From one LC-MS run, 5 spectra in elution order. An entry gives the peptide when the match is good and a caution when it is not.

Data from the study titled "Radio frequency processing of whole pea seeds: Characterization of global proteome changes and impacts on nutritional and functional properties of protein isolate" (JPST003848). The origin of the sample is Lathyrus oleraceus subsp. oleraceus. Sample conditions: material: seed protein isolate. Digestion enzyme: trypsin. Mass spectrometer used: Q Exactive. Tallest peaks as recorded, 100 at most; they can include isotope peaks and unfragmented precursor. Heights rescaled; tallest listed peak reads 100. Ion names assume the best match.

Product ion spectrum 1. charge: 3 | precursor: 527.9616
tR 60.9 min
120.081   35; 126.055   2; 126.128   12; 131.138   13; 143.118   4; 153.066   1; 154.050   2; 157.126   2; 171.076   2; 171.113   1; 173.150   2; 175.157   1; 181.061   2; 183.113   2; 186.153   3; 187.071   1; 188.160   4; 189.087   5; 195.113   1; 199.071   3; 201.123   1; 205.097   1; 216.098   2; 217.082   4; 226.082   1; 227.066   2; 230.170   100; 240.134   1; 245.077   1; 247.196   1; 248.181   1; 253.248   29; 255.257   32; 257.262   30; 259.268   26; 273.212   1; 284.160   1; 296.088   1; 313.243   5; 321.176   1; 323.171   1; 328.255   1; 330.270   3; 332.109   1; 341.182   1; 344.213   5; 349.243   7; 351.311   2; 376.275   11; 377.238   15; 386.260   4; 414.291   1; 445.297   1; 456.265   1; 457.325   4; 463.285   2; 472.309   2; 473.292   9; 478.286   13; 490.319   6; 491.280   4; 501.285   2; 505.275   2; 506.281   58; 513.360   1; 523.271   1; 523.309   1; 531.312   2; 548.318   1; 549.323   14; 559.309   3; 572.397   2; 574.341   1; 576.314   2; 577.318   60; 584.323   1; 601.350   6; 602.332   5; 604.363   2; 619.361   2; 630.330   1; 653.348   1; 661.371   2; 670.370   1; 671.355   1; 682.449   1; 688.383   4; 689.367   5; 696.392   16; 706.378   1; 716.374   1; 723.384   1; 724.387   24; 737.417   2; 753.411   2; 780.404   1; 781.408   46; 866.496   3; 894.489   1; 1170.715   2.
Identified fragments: y1+ (376.275), y2+ (490.319), y3+ (619.361), y4+ (688.383), b1+ (377.238), b2+ (506.281), b3+ (577.318), b4+ (724.387), b5+ (781.408), b6+ (894.489), y2-H2O+ (472.309), y2-NH3+ (473.292), y3-H2O+ (601.350), y3-NH3+ (602.332), y4-H2O+ (670.370), y4-NH3+ (671.355), b3-H2O+ (559.309), b4-H2O+ (706.378), a1+ (349.243), a2+ (478.286), a3+ (549.323), a4+ (696.392), a5+ (753.411), a6+ (866.496), int GL-CO (143.118), int S[Dehydrated]E-CO (171.076), int GL (171.113), int S[Dehydrated]E-H2O (181.061), int LS[Dehydrated] (183.113), int S[Dehydrated]E (199.071), int FG (205.097), int GLS[Dehydrated] (240.134), imm(F) (120.081), cleaved tag (230.170), reporter ion (126.128), reporter ion (131.138)
Peptide candidates:
- [TMT6plex]-FEAFGLS[Dehydrated]ENK[TMT6plex] | leaning, 80%
- [TMT6plex]-FEAFGLSE[Dehydrated]NK[TMT6plex] | doubtful, 10%

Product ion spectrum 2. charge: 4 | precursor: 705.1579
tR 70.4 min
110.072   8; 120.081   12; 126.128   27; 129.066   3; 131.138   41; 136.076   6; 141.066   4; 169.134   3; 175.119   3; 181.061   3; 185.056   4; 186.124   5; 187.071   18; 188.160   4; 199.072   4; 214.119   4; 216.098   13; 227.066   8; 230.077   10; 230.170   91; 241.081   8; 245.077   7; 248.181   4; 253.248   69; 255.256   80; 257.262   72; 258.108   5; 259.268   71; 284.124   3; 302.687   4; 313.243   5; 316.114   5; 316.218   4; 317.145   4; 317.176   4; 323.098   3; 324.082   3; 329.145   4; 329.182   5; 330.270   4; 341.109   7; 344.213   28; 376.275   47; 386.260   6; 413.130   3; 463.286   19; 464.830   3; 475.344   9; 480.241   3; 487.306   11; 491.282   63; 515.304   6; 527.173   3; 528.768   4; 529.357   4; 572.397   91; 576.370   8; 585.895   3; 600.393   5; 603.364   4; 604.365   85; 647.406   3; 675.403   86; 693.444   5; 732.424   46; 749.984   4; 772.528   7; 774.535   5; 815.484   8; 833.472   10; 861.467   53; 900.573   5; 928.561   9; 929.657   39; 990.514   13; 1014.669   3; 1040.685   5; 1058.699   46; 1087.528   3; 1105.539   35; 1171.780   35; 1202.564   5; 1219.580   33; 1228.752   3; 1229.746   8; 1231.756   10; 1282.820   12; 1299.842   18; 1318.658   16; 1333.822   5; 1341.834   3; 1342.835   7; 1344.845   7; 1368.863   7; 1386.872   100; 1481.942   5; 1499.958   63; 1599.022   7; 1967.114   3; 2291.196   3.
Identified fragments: y1+ (376.275), y2+ (475.344), y3+ (572.397), y4+ (929.657), y5+ (1058.699), y6+ (1171.780), y7+ (1299.842), y8+ (1386.872), y9+ (1499.958), y10+ (1599.022), b1+ (344.213), b2+ (491.282), b3+ (604.365), b4+ (675.403), b5+ (732.424), b6+ (861.467), b7+ (990.514), b8+ (1105.539), b9+ (1219.580), b10+ (1318.658), y7-NH3+ (1282.820), y8-H2O+ (1368.863), y9-H2O+ (1481.942), b8-H2O+ (1087.528), b9-NH3+ (1202.564), a1+ (316.218), a2+ (463.286), a3+ (576.370), a4+ (647.406), a6+ (833.472), int AG (129.066), int NV-CO (186.124), int GE (187.071), int NV (214.119), int SQ (216.098), int ED-H2O (227.066), int DN (230.077), int ED (245.077), int AGE (258.108), int GEE (316.114), int DNV (329.145), int ISQ (329.182), int Q[Deamidated]K[TMT6plex] (487.306), int IQ[Deamidated]K[TMT6plex] (600.393), imm(F) (120.081), cleaved tag (230.170), reporter ion (126.128), reporter ion (131.138)
Peptide candidates:
- [TMT6plex]-NFLAGEEDNVISQIQ[Deamidated]K[TMT6plex]PVK[TMT6plex] | confident, 98%

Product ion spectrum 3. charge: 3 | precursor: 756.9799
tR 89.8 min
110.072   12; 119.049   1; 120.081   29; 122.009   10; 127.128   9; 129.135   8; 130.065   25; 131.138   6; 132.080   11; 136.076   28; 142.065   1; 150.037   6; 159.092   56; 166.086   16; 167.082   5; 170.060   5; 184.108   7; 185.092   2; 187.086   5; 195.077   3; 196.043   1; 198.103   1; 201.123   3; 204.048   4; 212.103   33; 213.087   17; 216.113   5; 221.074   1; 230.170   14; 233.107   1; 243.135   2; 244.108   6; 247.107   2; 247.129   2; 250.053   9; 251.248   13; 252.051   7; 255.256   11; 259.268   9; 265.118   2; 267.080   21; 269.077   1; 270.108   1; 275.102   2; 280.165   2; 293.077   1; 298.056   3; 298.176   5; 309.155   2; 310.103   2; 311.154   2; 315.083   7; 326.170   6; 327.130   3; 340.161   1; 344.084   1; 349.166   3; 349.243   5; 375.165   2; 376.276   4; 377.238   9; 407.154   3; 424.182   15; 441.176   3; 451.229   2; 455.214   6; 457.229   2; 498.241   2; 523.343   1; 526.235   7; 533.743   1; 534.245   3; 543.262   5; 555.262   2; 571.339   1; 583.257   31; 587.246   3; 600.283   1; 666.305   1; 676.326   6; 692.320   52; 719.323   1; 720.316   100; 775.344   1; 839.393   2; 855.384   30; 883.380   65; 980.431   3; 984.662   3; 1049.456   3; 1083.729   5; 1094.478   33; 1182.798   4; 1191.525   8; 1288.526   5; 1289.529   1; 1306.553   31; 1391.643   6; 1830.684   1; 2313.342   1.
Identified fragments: y1+ (166.086), y2+ (315.083), b1+ (377.238), b2+ (526.235), b3+ (583.257), b4+ (720.316), b5+ (883.380), b6+ (980.431), b7+ (1094.478), b8+ (1191.525), b9+ (1306.553), a1+ (349.243), a2+ (498.241), a3+ (555.262), a4+ (692.320), a5+ (855.384), int PN-CO (184.108), int PD-CO (185.092), int PN (212.103), int PD (213.087), int GW-CO (216.113), int IE (243.135), int GW (244.108), int PNP (309.155), int PDI (326.170), int NPD (327.130), int C[+45.9877]GH (344.084), int YPN (375.165), int PNPD (424.182), int PDIE (455.214), int PNPDIE (666.305), imm(H) (110.072), imm(F) (120.081), imm(Y) (136.076), imm(W) (159.092), cleaved tag (230.170), reporter ion (127.128), reporter ion (129.135), reporter ion (131.138)
Peptide candidates:
- [+229.1629]-FC[+45.9877]GHYPNPDIEYGWC[+45.9877]F | fairly confident, 90%

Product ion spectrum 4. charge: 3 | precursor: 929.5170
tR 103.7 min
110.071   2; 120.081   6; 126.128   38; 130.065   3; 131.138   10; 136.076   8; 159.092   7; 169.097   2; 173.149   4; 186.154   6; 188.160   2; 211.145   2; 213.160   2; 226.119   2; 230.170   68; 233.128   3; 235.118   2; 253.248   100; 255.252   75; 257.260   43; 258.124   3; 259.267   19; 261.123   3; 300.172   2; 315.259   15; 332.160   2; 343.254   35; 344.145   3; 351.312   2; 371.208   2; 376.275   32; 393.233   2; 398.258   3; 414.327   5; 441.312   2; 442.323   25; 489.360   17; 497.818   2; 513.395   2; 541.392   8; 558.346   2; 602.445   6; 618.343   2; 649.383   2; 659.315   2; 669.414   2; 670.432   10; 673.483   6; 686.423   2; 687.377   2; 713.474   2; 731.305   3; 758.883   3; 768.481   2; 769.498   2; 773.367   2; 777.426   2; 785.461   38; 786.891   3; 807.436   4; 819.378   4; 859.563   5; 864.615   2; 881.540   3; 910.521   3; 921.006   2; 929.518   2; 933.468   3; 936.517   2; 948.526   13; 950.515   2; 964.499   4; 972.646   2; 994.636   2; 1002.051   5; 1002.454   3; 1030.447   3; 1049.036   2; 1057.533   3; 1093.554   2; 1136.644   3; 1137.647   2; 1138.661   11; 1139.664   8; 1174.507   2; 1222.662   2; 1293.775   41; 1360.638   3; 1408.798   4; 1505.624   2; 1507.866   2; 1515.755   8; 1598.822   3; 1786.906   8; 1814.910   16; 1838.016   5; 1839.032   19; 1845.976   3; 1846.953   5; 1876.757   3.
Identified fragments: y1+ (376.275), y2+ (489.360), y3+ (602.445), y4+ (673.483), y5+ (859.563), y6+ (972.646), y10+ (1408.798), y11+ (1507.866), y14+ (1839.032), y19++ (1222.662), b1+ (343.254), b2+ (442.323), b3+ (541.392), b4+ (670.432), b5+ (785.461), b6+ (948.526), b11+ (1515.755), b14+ (1814.910), a1+ (315.259), a2+ (414.327), a3+ (513.395), a14+ (1786.906), precursor+++ (929.518), int PYA (332.160), int VED (344.145), int IWA (371.208), imm(Y) (136.076), imm(W) (159.092), cleaved tag (230.170), reporter ion (126.128), reporter ion (131.138)
Peptide candidates:
- [TMT6plex]-LVVEDYPYAVDGLEIWAIIK[TMT6plex] with a sodium ion in place of a proton (+21.982 Da) (unlocalised) | fairly confident, 90%

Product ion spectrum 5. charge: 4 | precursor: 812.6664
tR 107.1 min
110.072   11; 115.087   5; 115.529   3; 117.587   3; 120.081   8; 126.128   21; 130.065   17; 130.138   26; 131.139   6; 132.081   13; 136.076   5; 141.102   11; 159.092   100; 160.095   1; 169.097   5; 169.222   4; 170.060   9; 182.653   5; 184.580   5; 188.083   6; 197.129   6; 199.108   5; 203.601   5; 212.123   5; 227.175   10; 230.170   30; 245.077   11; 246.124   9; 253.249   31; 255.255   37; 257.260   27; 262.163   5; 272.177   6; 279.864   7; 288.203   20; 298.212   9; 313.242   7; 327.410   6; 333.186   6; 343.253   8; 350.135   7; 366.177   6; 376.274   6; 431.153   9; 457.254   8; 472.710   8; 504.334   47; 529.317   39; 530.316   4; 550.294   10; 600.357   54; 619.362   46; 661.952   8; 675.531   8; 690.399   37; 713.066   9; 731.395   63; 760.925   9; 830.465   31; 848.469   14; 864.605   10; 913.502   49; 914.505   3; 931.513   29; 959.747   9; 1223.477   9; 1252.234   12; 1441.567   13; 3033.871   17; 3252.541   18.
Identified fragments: y3+ (504.334), y4+ (619.362), y5+ (690.399), y7+ (848.469), b1+ (343.253), b3+ (529.317), b4+ (600.357), b5+ (731.395), b6+ (830.465), b7+ (931.513), b7-H2O+ (913.502), int PA-CO (141.102), int PA (169.097), int DE (245.077), int N[Deamidated]GK[TMT6plex] (530.316), imm(W) (159.092), cleaved tag (230.170), reporter ion (126.128), reporter ion (130.138), reporter ion (131.139), imm(W) isotope (160.095), b7-H2O+ isotope (914.505)
Peptide candidates:
- [TMT6plex]-LADAMVTWIESWDELNPAGASAAN[Deamidated]GK[TMT6plex]A | fairly confident, 90%